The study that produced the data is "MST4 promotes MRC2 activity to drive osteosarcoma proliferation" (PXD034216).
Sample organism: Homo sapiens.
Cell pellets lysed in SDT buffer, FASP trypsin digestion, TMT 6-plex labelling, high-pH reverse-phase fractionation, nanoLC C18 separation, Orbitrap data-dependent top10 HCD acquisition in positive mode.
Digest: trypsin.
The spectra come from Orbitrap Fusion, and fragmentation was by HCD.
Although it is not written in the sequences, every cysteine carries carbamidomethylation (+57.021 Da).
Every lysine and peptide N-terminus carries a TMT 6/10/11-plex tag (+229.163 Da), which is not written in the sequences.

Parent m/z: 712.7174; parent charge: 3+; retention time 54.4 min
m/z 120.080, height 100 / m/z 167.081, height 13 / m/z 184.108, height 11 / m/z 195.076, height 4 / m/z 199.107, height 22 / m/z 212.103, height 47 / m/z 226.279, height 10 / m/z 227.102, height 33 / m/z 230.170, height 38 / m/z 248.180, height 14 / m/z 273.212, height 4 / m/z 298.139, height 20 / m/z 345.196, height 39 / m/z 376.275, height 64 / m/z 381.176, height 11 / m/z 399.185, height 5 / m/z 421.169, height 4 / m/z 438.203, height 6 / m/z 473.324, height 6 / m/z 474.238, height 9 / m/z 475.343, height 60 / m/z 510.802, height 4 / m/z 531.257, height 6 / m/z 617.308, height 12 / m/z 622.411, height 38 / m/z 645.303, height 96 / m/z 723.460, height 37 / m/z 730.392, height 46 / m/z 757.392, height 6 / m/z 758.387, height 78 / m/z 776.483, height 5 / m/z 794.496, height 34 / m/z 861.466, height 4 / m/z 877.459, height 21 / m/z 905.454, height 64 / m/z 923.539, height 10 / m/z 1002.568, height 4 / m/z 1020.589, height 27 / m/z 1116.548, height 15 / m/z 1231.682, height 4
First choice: N(+0.98)EGNIFPNPEATFVK
Confidence: 99%
Molecular formula: C92[13C]8H152N20[15N]2O29 | Calculated mass: 2135.1305 Da | Precursor mass error: -0.0 ppm | Explained intensity: 92% | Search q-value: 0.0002 | Protein match: FACT complex subunit SPT16 (SUPT16H, Q9Y5B9) | Precursor neutral mass: 2135.130 Da
Identified fragments:
120.08	Imm-F
184.11	internal-PN-CO
199.11	internal-PE-CO
212.10	internal-PN
227.10	internal-PE
230.17	tag ion
298.14	internal-PEA
345.20	b1
376.28	y1
399.19	internal-PEAT
474.24	b2
475.34	y2
510.80	y7++
531.26	b3
617.31	a4
622.41	y3
645.30	b4
723.46	y4
730.39	a5
758.39	b5
776.48	y5-H2O
794.50	y5
877.46	a6
905.45	b6
923.54	y6
1020.59	y7
1116.55	b8
1231.68	y9